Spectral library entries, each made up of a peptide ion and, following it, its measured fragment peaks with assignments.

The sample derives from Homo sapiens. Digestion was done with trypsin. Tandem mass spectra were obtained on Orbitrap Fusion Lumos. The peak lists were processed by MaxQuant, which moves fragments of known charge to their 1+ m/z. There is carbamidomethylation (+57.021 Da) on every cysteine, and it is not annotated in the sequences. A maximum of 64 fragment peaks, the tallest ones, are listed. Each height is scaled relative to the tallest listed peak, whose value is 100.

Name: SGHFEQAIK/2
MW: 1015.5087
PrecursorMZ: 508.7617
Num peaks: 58
110.071 9 imm H
129.102 10 y1-18
130.086 7 y1-17
147.113 15 y1
175.119 2
254.125 1 a3
260.197 4 y2
264.109 4 b3-18
281.088 2
282.120 16 b3
285.135 1 HF internal
309.082 2
331.234 3 y3
356.655 1
401.192 2
443.716 1
456.751 1
459.293 3 y4
476.211 3 FEQA internal
478.210 2
499.206 1
499.712 2
500.197 2
558.230 5 b5
588.336 10 y5
613.273 4
646.351 1
648.335 6
686.289 9 b6
726.357 3
729.331 4 a7
735.403 33 y6
739.316 2 b7-18
740.298 1 b7-17
740.305 2
757.326 34 b7
774.410 5
790.442 2
810.305 2
842.415 2 a8
852.400 1 b8-18
853.389 1 b8-17
870.410 10 b8
872.462 51 y7
887.496 4
890.432 2
894.444 2
929.483 8 y8
938.402 2
956.411 25
963.465 2
998.501 6
998.573 1
1015.584 24
1016.516 100 p
1121.602 1
1178.608 3
1249.646 1
Confidence: 99%